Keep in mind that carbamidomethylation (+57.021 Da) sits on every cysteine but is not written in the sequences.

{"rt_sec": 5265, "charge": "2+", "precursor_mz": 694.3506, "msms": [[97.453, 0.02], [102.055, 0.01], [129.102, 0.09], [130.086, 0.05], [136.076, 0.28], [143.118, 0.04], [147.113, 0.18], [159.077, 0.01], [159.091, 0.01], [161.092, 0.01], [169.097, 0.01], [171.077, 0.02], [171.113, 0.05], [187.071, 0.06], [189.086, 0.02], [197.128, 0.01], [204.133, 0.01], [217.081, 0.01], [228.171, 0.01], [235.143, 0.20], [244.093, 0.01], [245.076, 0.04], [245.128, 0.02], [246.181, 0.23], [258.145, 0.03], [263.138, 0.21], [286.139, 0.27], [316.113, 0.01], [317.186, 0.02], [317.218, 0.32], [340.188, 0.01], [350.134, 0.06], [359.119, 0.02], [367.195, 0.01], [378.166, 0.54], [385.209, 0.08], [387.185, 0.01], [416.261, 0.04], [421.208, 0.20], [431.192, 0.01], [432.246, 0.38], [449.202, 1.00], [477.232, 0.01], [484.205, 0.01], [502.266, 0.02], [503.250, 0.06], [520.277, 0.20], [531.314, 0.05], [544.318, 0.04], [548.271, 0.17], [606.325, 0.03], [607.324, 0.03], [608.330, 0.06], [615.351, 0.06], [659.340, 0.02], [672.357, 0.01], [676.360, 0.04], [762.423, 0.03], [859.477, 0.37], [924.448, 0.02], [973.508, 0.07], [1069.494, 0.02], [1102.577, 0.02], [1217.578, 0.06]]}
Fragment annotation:
| m/z | ion |
|---|---|
| 859.48 | y8 |
| 286.14 | b3 |
| 973.51 | y9 |
| 615.35 | y6 |
| 1217.58 | y11 |
| 171.11 | b2 |
| 416.26 | y4 |
| 143.12 | a2 |
| 544.32 | y5 |
| 258.15 | a3 |
| 762.42 | y7 |
| 102.06 | imm(E) |
Call: VADENPFAQGALR [very strong]
Modified residues: none; Share of listed intensity explained: 18%; Protein match: Gelsolin (GSN, Q3SX14); Measured neutral mass: 1386.687 Da; Cleavage: one end was not made by the enzyme; Residues the ladder does not order: V1-A2, G10-R13

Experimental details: The proteins had been digested by trypsin. Acquisition was done on Q Exactive Plus.